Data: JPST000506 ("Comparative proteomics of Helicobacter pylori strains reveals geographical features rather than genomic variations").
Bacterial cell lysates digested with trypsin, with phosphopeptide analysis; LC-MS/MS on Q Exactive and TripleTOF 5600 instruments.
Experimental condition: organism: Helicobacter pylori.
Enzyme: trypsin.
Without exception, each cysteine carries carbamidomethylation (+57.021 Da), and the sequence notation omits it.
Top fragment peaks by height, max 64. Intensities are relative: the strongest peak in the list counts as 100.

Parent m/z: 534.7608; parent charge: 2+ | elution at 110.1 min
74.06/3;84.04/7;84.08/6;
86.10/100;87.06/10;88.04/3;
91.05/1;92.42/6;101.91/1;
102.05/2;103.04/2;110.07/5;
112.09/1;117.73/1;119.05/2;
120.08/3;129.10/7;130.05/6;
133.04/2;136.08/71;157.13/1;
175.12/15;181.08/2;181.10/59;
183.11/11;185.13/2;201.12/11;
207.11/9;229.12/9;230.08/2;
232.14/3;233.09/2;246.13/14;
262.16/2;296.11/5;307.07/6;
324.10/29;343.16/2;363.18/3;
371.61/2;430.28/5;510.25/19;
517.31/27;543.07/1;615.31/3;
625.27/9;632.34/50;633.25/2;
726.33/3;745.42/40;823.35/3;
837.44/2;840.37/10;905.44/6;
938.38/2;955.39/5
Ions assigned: 175.12 y1 +R | 430.28 y4 +AAL | 517.31 y5 +S | 632.34 y6 +N(deam) | 745.42 y7 +I | 905.44 y8 +C | 324.10 b2 +YC | 615.31 y6-NH3 | 296.11 a2 | 157.13 internal-AL-CO | 185.13 internal-AL | 201.12 internal-IN(deam)-CO | 229.12 internal-IN(deam) | 86.10 imm L/I | 112.09 imm R-NH3 | 133.04 imm C(cam) | 136.08 imm Y
Call: YCIN(deam)SAALR
Est. probability: 99%
Close rivals: nothing close
Chemical formula: C45H73N13O15S
Mass error: +0.1 ppm
Share of listed intensity explained: 61%
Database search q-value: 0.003
Organism: Helicobacter pylori
Order taken from the database: A6-L8